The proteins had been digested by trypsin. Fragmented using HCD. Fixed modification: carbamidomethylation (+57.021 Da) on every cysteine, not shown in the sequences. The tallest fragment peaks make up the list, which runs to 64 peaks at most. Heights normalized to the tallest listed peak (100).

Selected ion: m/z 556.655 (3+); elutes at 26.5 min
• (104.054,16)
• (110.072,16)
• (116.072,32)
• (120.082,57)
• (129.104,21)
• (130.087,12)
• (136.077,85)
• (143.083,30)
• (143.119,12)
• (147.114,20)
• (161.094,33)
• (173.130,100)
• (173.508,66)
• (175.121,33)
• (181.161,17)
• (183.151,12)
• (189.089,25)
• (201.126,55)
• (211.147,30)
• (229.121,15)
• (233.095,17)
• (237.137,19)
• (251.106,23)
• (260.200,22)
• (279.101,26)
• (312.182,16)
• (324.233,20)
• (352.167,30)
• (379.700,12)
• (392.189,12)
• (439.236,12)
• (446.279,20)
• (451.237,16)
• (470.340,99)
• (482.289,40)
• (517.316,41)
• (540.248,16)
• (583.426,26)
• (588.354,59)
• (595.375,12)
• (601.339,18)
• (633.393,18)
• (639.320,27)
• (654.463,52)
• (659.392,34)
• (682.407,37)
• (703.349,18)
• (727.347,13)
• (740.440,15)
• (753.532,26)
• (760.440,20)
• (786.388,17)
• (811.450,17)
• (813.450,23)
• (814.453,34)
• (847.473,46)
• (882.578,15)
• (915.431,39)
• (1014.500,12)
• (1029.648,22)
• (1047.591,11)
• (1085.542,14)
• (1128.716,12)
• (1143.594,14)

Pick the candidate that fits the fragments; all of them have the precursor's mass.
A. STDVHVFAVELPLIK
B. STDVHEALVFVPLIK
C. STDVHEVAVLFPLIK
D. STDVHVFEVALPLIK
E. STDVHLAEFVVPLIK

Candidate D. Tally of matched b and y ions: 14 for A, 8 for B, 8 for C, 18 for D and 8 for E.

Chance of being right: 0.99
Peaks accounted for: 147.114 is y1, 260.200 is y2, 470.340 is y4, 583.426 is y5, 654.463 is y6, 753.532 is y7, 882.578 is y8, 1029.648 is y9, 1128.716 is y10, 633.393 is y11^2, 740.440 is y13^2, 189.089 is b2, 540.248 is b5, 639.320 is b6, 786.388 is b7, 915.431 is b8, 1014.500 is b9, 1085.542 is b10, 129.104 is y1-H2O, 130.087 is y1-NH3, 161.094 is a2, 324.233 is internal LPL, 352.167 is internal DVH, 451.237 is internal DVHV, 110.072 is imm(H), 120.082 is imm(F)